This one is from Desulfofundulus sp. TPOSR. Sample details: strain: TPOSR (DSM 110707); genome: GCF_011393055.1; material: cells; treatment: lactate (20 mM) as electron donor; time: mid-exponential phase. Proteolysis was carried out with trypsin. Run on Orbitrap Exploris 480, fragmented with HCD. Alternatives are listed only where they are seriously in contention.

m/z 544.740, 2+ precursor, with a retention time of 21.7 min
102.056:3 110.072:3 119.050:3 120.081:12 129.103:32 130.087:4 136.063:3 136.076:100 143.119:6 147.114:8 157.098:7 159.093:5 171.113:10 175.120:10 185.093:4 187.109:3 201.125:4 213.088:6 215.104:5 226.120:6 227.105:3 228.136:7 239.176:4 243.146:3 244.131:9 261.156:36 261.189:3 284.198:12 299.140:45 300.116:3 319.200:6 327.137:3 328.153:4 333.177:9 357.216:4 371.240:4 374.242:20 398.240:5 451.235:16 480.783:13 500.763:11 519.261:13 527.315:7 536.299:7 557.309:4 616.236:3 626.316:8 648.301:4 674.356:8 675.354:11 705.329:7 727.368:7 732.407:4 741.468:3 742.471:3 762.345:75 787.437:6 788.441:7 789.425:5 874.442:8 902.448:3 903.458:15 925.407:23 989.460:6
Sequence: YYGGEWGEK
Confidence: firm, 99%
Calculated mass: 1087.4611 Da
Precursor neutral mass: 1087.465 Da
Peptide ends: one end was not made by the enzyme
Stretches of unproven order: G7-E8
Labelled peaks: 102.056 [imm(E)]; 129.103 [y1-H2O]; 130.087 [y1-NH3]; 136.076 [imm(Y)]; 147.114 [y1]; 159.093 [imm(W)]; 299.140 [a2]; 327.137 [b2]; 333.177 [y3]; 519.261 [y4]; 648.301 [y5]; 705.329 [y6]; 762.345 [y7]; 925.407 [y8]